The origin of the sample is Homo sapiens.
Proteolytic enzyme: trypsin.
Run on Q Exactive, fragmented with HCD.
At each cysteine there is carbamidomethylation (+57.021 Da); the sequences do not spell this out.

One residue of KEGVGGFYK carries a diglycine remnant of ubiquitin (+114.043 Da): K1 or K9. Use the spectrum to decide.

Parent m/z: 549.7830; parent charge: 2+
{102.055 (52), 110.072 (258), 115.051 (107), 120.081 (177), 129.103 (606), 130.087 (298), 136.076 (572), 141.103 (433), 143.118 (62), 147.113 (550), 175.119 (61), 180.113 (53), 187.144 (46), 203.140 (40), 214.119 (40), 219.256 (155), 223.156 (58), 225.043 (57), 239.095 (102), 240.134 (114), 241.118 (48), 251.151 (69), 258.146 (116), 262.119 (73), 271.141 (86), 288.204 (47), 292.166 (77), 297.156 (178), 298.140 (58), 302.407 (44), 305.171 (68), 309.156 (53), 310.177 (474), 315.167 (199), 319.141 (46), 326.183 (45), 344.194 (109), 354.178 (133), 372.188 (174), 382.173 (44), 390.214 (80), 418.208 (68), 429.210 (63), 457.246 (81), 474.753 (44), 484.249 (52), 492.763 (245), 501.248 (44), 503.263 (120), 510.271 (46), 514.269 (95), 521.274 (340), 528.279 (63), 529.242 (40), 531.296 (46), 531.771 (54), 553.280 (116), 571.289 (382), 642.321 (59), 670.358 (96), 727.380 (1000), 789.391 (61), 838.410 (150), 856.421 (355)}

A fit to y1 at 147.113, y2 at 310.177 and y7 at 727.380 is obtained with K1 and not with K9. The site turns out to be K1: K(+114.04)EGVGGFYK.

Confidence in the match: 0.99
Fragment ions: 102.055 -> immonium E, 115.051 -> int(GG), 120.081 -> immonium F, 129.103 -> y1-H2O, 130.087 -> y1-NH3, 136.076 -> immonium Y, 147.113 -> y1, 214.119 -> int(GVG), 262.119 -> int(GGF), 271.141 -> int(GVGG), 292.166 -> y2-H2O, 310.177 -> y2, 344.194 -> a2, 354.178 -> b2-H2O, 372.188 -> b2, 429.210 -> b3, 457.246 -> y3, 510.271 -> b4-H2O, 514.269 -> y4, 528.279 -> b4, 571.289 -> y5, 642.321 -> b6, 670.358 -> y6, 727.380 -> y7, 789.391 -> b7, 838.410 -> y8-H2O, 856.421 -> y8